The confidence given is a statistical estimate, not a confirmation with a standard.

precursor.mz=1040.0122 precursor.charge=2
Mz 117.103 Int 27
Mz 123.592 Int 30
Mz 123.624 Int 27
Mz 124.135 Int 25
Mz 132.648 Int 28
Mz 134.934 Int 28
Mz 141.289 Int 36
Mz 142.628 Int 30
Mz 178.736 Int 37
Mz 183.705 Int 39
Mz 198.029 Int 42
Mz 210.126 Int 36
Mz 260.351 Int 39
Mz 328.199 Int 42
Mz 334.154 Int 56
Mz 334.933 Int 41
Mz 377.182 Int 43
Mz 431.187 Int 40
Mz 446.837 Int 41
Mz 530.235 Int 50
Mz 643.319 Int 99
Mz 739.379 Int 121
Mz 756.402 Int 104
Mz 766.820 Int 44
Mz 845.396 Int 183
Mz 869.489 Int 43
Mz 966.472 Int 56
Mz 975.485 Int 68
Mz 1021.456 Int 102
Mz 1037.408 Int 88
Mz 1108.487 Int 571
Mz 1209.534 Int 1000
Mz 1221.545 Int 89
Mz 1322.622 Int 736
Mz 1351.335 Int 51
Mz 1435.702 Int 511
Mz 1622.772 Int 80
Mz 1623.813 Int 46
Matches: unassigned

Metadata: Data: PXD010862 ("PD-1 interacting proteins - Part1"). organism=Mus musculus. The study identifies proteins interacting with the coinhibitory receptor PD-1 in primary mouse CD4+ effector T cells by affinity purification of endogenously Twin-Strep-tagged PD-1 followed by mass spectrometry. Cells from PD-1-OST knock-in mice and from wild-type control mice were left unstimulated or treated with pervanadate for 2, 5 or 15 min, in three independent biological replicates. Sample details: material: CD4+ effector T cells; extract: Strep-Tactin affinity purification of PD-1 complexes. The peptides result from digestion with trypsin. Acquisition was done on Orbitrap Fusion Lumos. The peak lists were processed by MaxQuant, which moves fragments of known charge to their 1+ m/z.